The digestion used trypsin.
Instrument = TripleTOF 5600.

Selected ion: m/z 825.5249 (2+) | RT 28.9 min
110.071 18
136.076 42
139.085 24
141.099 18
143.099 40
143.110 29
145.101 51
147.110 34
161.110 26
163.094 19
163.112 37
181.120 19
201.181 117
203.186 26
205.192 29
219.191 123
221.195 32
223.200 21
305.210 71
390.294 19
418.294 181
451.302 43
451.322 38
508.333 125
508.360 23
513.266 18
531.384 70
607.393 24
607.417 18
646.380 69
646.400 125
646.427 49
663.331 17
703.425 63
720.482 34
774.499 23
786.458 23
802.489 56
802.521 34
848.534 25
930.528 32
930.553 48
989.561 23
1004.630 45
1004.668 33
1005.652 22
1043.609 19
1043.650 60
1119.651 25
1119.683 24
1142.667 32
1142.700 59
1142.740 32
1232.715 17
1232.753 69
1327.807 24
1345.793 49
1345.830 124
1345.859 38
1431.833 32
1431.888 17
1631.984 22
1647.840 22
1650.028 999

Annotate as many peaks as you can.
451.322 y1, 508.333 y2, 607.417 y3, 720.482 y4, 848.534 y5, 1004.630 y7, 1119.683 y8, 1232.753 y9, 418.294 b1, 531.384 b2, 646.400 b3, 703.425 b4, 802.489 b5, 930.553 b6, 1043.650 b7, 1142.700 b8, 390.294 a1, 774.499 a5, 1650.028 p, 305.210 whole tag

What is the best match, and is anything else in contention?
(itraq8)-LIDGVQLVGK(itraq8) 99%

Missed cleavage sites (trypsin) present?
Zero.

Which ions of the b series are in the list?
b1, b2, b3, b4, b5, b6, b7 and b8.